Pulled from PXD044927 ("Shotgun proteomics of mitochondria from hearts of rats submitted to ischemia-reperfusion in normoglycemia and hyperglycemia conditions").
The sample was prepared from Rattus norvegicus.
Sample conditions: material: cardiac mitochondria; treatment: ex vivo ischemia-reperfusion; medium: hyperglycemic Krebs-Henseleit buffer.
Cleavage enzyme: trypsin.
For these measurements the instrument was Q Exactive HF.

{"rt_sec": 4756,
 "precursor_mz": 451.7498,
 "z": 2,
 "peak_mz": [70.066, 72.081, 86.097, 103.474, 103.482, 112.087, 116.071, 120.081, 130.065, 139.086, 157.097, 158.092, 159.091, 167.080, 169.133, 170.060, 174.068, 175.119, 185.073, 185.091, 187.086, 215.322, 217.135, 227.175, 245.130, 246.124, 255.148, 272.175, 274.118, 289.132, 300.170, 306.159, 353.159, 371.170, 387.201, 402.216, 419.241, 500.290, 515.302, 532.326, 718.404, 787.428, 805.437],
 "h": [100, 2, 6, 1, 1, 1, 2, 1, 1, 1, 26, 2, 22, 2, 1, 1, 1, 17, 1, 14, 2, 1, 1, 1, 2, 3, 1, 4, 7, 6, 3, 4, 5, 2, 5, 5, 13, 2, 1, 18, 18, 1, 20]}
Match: PSWILMR, probability 0.99
Modified residues: none
Calculated mass: 901.4844 Da
Share of listed intensity explained: 94%
Bonds covered: 6 of 6
Order not shown by the fragments: none
Annotation: 70.066 -> P immonium, 86.097 -> L/I immonium, 112.087 -> R-NH3 immonium, 157.097 -> a2, 158.092 -> y1-NH3, 159.091 -> W immonium, 167.080 -> b2-H2O, 175.119 -> y1, 185.091 -> b2, 217.135 -> internal-LM-CO, 227.175 -> internal-IL, 245.130 -> internal-LM, 246.124 -> internal-SW-CO, 272.175 -> internal-WI-CO, 274.118 -> internal-SW, 289.132 -> y2-NH3, 300.170 -> internal-WI, 306.159 -> y2, 353.159 -> b3-H2O, 371.170 -> b3, 387.201 -> internal-SWI, 402.216 -> y3-NH3, 419.241 -> y3, 515.302 -> y4-NH3, 532.326 -> y4, 718.404 -> y5, 787.428 -> y6-H2O, 805.437 -> y6